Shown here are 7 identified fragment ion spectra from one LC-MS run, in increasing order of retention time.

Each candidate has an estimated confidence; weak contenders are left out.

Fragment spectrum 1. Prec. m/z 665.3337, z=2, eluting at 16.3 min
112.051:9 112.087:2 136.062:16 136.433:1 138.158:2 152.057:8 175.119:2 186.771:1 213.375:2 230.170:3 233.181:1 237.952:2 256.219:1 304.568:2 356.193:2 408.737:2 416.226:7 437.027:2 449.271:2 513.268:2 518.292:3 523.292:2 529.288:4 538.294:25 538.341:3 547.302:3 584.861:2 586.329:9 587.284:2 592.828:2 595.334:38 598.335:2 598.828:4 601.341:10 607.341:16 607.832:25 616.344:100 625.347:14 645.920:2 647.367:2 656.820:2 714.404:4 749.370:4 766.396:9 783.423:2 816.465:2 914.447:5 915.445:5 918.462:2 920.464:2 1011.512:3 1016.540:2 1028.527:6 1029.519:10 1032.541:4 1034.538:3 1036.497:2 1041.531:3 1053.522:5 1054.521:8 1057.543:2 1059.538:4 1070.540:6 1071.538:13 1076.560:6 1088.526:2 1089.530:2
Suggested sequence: (tmtpro)-GSS(ph)AARPSGR (prob. 98%)
Molecular formula: C44[13C]7H90N17[15N]2O20P
Theoretical neutral mass: 1328.6523 Da
Precursor mass error: +0.4 ppm
From protein: Tyrosine-protein kinase ABL2 (ABL2, P42684)
Order not shown by the fragments: G1-S2, A4-R6, S8-G9
Marked peaks: [(616.34, "precursor-H3PO4 2+"), (416.23, "y4"), (915.45, "b6 M+1"), (914.45, "b6"), (714.40, "y7"), (529.29, "b9-H3PO4 2+"), (1011.51, "b7"), (518.29, "b3-H3PO4"), (816.47, "b6-H3PO4"), (175.12, "y1"), (408.74, "b6-H3PO4 2+"), (112.09, "R-NH3 immonium"), (656.82, "precursor-NH3 2+"), (783.42, "y8-H3PO4"), (449.27, "b2")]

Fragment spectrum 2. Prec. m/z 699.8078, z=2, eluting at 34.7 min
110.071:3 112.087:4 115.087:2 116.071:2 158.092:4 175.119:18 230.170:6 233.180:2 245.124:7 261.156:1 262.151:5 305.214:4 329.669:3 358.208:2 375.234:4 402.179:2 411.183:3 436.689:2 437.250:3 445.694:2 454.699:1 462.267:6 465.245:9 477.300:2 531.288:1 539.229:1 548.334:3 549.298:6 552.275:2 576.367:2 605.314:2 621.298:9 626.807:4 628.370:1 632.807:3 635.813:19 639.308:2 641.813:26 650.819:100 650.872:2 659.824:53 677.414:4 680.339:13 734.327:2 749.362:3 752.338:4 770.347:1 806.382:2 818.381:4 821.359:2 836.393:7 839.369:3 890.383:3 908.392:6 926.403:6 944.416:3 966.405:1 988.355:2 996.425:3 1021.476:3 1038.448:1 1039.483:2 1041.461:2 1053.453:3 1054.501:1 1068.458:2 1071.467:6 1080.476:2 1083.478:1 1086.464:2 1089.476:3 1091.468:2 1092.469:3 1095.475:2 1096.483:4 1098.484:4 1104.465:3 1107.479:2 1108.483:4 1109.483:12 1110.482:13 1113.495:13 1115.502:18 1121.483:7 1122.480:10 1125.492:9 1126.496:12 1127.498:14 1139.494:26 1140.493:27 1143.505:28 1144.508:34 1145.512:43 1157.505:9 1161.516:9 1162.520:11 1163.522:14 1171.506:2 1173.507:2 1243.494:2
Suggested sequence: (tmtpro)-C(cam)SS(ph)MSSLSR (prob. 90%); alternatively (tmtpro)-C(cam)SSMS(ph)SLSR (prob. 5%)
Molecular formula: C45[13C]7H93N14[15N]2O22PS2
Theoretical neutral mass: 1397.6005 Da
Precursor mass error: +0.4 ppm
From protein: Protein transport protein Sec16A (SEC16A, O15027)
Order not shown by the fragments: none
Marked peaks for the leading candidate: [(650.82, "precursor-H3PO4 2+"), (175.12, "y1"), (680.34, "y6"), (621.30, "b3-H3PO4"), (465.25, "b1"), (245.12, "y2-NH3"), (836.39, "y8-H3PO4"), (926.40, "b6-H3PO4"), (549.30, "y5"), (462.27, "y4"), (262.15, "y2"), (305.21, "whole tag"), (112.09, "R-NH3 immonium"), (158.09, "y1-NH3"), (752.34, "b4-H3PO4"), (375.23, "y3"), (749.36, "y7-H3PO4"), (437.25, "a1"), (839.37, "b5-H3PO4"), (1039.48, "b7-H3PO4"), (552.28, "b2"), (358.21, "y3-NH3"), (531.29, "y5-H2O")]

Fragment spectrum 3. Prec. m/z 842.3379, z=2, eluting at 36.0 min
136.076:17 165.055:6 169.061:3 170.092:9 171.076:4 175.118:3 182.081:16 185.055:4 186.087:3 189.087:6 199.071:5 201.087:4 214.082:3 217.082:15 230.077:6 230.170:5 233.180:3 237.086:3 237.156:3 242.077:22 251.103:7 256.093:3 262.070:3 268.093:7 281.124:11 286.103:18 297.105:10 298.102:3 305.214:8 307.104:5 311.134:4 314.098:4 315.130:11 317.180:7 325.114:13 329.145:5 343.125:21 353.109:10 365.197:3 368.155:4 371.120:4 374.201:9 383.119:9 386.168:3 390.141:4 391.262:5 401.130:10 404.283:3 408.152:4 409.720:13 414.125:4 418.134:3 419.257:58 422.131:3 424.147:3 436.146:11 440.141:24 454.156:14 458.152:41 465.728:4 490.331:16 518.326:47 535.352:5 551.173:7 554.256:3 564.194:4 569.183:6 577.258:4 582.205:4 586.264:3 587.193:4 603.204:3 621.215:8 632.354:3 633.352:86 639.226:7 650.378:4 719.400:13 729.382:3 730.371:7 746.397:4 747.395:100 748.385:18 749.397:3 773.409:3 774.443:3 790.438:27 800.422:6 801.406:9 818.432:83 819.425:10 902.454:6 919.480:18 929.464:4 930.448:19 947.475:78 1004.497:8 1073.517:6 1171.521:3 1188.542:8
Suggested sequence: (tmtpro)-NVDNAEGS(ph)DTDY (prob. 90%); alternatively (tmtpro)-NVDNAEGSDT(ph)DY (prob. 5%)
Molecular formula: C59[13C]7H100N15[15N]2O32P
Theoretical neutral mass: 1682.6633 Da
Precursor mass error: -1.2 ppm
From protein: Probable E3 ubiquitin-protein ligase HERC1 (HERC1, Q15751)
Order not shown by the fragments: S8-T10
Marked peaks for the leading candidate: [(747.40, "b4"), (633.35, "b3"), (818.43, "b5"), (947.48, "b6"), (419.26, "b1"), (518.33, "b2"), (790.44, "a5"), (930.45, "b6-NH3"), (919.48, "a6"), (136.08, "Y immonium"), (490.33, "a2"), (182.08, "y1"), (217.08, "internal DT"), (719.40, "a4"), (315.13, "internal NAE"), (297.11, "y2"), (801.41, "b5-NH3"), (1004.50, "b7"), (305.21, "whole tag"), (1188.54, "b9-H3PO4"), (730.37, "b4-NH3"), (639.23, "y6-H3PO4"), (189.09, "internal DT-CO"), (230.08, "internal DN"), (800.42, "b5-H2O"), (1073.52, "b8-H3PO4"), (391.26, "a1"), (199.07, "internal DT-H2O"), (329.15, "internal VDN"), (929.46, "b6-H2O"), (582.21, "y5-H3PO4"), (201.09, "internal AE"), (729.38, "b4-H2O"), (186.09, "internal NA")]

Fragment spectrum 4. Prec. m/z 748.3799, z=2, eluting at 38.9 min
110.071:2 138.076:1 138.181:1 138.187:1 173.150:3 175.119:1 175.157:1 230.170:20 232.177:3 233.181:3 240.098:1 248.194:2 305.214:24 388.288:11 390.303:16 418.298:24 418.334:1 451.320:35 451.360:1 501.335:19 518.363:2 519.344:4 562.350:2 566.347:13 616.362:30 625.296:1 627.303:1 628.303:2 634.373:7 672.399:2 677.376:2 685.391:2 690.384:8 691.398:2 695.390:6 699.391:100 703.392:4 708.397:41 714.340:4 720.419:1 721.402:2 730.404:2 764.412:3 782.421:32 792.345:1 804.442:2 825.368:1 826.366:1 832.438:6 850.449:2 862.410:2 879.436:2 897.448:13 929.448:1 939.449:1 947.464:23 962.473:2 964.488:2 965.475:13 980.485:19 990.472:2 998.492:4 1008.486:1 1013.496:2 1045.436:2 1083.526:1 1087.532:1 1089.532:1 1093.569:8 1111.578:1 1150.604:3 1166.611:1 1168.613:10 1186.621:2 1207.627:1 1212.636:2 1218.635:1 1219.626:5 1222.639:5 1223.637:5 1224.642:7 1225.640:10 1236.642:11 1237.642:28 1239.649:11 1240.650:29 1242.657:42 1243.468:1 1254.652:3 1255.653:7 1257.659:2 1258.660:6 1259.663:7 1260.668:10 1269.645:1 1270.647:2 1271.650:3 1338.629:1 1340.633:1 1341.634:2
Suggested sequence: (tmtpro)-IT(ph)DSEDK(tmtpro) (prob. 98%)
Molecular formula: C48[13C]14H105N10[15N]4O25P
Theoretical neutral mass: 1494.7464 Da
Precursor mass error: -0.8 ppm
From protein: Basigin (BSG, P35613)
Order not shown by the fragments: none
Marked peaks: [(699.39, "precursor-H3PO4 2+"), (451.32, "y1"), (782.42, "y4"), (616.36, "b3-H3PO4"), (418.30, "b1"), (305.21, "whole tag"), (947.46, "b6-H3PO4"), (980.49, "y6-H3PO4"), (501.34, "b2-H3PO4"), (390.30, "a1"), (566.35, "y2"), (897.45, "y5"), (832.44, "b5-H3PO4"), (695.39, "y3"), (703.39, "b4-H3PO4"), (714.34, "b3"), (764.41, "y4-H2O"), (677.38, "y3-H2O"), (879.44, "y5-H2O"), (1045.44, "b6")]

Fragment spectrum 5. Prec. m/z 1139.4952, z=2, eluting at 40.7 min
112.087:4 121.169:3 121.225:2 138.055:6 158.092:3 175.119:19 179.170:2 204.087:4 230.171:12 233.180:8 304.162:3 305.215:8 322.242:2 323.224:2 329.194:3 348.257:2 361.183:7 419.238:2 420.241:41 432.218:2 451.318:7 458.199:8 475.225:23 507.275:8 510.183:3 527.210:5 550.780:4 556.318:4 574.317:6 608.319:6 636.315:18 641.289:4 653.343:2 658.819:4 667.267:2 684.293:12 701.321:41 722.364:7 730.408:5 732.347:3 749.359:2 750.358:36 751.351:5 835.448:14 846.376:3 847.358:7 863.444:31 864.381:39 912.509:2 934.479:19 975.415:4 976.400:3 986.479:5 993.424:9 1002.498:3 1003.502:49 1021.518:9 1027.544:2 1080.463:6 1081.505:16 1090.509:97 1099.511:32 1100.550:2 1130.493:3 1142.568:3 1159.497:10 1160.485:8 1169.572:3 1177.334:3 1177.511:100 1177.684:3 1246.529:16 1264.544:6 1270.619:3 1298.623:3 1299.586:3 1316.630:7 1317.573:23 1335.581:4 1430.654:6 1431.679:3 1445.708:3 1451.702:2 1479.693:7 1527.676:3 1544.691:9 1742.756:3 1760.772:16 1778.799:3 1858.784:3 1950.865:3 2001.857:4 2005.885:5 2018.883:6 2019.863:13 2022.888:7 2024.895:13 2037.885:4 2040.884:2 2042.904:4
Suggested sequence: (tmtpro)-DSENLAS(ph)PSEYPENGER (prob. 99%)
Molecular formula: C85[13C]7H142N23[15N]2O40P
Theoretical neutral mass: 2276.9759 Da
Precursor mass error: -0.0 ppm
From protein: Nuclear pore complex protein Nup98-Nup96 (NUP98, P52948)
Order not shown by the fragments: P12-E13
Marked peaks: [(1177.51, "y10"), (1090.51, "precursor-H3PO4 2+"), (1003.50, "b7-H3PO4"), (701.32, "y6"), (420.24, "b1"), (864.38, "y7"), (750.36, "b4"), (863.44, "b5"), (1317.57, "y12-H3PO4"), (475.23, "y4"), (175.12, "y1"), (934.48, "b6"), (636.32, "b3"), (1246.53, "y11-H3PO4"), (1760.77, "y16-H3PO4"), (835.45, "a5"), (684.29, "y6-NH3"), (1159.50, "y10-H2O"), (993.42, "y8"), (1544.69, "y14-H3PO4"), (507.28, "b2"), (305.22, "whole tag"), (1160.49, "y10-NH3"), (458.20, "y4-NH3"), (361.18, "y3"), (1316.63, "b10-H3PO4"), (1479.69, "b11-H3PO4"), (847.36, "y7-NH3"), (722.36, "a4"), (608.32, "a3"), (1430.65, "y13-H3PO4"), (1080.46, "y9"), (2005.89, "b16-H3PO4"), (527.21, "internal PENGE"), (112.09, "R-NH3 immonium"), (975.42, "y8-H2O"), (158.09, "y1-NH3"), (1130.49, "precursor-H2O 2+"), (846.38, "y7-H2O"), (732.35, "b4-H2O"), (976.40, "y8-NH3"), (304.16, "y2"), (1100.55, "b8-H3PO4")]

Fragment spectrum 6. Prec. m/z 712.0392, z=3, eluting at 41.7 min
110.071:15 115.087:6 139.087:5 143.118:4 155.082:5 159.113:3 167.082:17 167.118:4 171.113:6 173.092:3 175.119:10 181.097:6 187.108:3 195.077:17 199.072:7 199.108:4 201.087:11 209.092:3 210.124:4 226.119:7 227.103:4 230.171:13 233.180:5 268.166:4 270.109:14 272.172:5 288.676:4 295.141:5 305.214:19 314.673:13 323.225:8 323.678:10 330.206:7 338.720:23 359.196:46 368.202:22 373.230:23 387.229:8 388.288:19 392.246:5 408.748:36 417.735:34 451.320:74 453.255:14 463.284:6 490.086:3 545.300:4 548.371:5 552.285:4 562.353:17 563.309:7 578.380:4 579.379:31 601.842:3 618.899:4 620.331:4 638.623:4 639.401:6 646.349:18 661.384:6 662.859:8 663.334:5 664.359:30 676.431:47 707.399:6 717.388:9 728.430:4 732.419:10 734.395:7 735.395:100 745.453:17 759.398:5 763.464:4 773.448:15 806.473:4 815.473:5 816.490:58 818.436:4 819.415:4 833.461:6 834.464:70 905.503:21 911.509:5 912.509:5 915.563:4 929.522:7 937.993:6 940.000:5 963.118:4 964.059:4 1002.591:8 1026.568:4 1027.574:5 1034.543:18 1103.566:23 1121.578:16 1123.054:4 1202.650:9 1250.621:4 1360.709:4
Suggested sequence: (tmtpro)-NGSTAVAESVAS(ph)PQK(tmtpro) (prob. 99%)
Molecular formula: C75[13C]14H151N20[15N]4O33P
Theoretical neutral mass: 2133.0964 Da
Precursor mass error: -0.3 ppm
From protein: TP53-binding protein 1 (TP53BP1, Q12888)
Order not shown by the fragments: N1-S3, V10-S12
Marked peaks: [(735.40, "b5"), (451.32, "y1"), (834.46, "b6"), (816.49, "y5-H3PO4"), (676.43, "y3"), (408.75, "y5-H3PO4 2+"), (579.38, "y2"), (664.36, "b4"), (1103.57, "b9-H2O"), (338.72, "y3 2+"), (373.23, "y4-H3PO4 2+"), (905.50, "b7"), (305.21, "whole tag"), (1034.54, "b8"), (646.35, "b4-H2O"), (745.45, "y4-H3PO4"), (562.35, "y2-NH3"), (1121.58, "b9"), (201.09, "internal AE"), (717.39, "b5-H2O"), (1002.59, "y7-H3PO4"), (226.12, "internal PQ"), (330.21, "y3-NH3 2+"), (563.31, "b3"), (707.40, "a5"), (171.11, "internal AV"), (155.08, "internal TA-H2O"), (143.12, "internal AV-CO"), (1360.71, "b12-H3PO4"), (806.47, "a6"), (915.56, "y6-H3PO4"), (545.30, "b3-H2O"), (187.11, "internal SV"), (601.84, "y9-H3PO4 2+"), (173.09, "internal TA"), (159.11, "internal SV-CO")]

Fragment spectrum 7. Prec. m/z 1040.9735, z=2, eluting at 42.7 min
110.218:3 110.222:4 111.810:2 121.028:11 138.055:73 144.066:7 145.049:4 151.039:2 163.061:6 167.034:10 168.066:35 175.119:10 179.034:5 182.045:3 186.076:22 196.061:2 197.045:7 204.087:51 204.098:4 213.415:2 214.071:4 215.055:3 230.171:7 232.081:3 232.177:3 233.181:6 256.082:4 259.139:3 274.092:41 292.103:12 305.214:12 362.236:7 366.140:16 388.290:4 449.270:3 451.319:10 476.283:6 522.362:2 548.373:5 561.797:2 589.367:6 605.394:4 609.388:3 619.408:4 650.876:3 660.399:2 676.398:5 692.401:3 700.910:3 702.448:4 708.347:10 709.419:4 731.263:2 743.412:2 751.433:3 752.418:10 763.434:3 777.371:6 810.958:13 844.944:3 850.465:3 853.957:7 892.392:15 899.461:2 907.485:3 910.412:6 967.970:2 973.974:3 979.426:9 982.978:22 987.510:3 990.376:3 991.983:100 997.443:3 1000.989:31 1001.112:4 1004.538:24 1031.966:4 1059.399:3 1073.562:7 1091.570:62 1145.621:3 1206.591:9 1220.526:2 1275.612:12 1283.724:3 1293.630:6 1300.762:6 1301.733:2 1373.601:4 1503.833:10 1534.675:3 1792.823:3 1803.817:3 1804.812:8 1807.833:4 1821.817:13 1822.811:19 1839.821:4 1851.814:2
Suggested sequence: (tmtpro)-GSSGDS(ph)DSPGSSSLSLTR (prob. 98%)
Molecular formula: C73[13C]7H135N22[15N]2O38P
Theoretical neutral mass: 2079.9282 Da
Precursor mass error: +2.0 ppm
From protein: SH3 and PX domain-containing protein 2A (SH3PXD2A, Q5TCZ1)
Order not shown by the fragments: S3-D5, S15-T17
Marked peaks: [(991.98, "precursor-H3PO4 2+"), (1091.57, "y11"), (1004.54, "y10"), (892.39, "b7-H3PO4"), (1275.61, "y13-H3PO4"), (305.21, "whole tag"), (175.12, "y1"), (708.35, "b5"), (1206.59, "y12"), (979.43, "b8-H3PO4"), (1073.56, "y11-H2O"), (362.24, "b1"), (589.37, "y5"), (777.37, "b6-H3PO4"), (476.28, "y4"), (676.40, "y6"), (1031.97, "precursor-H2O 2+"), (1373.60, "y13"), (850.47, "y8"), (907.49, "y9"), (990.38, "b7"), (259.14, "y2-NH3"), (763.43, "y7"), (449.27, "b2"), (987.51, "y10-NH3"), (1059.40, "b8-H2O"), (1220.53, "b11-H3PO4")]

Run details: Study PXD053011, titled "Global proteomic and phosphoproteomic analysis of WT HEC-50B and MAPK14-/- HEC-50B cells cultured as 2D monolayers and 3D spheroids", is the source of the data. Taxonomy: Homo sapiens. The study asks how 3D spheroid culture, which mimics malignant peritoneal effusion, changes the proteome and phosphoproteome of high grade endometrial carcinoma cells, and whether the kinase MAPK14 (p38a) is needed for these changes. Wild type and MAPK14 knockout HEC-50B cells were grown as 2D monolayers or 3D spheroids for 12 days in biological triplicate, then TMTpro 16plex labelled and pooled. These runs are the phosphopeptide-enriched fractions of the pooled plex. The sample: strain: HEC-50B; material: cells; time: 12 days culture; extract: phosphopeptides (Fe-NTA enrichment); mixed conditions: wild type and MAPK14 knockout, 2D monolayer and 3D spheroid; fraction: 1. Protease used: trypsin. Acquired on Orbitrap Exploris 480 with HCD.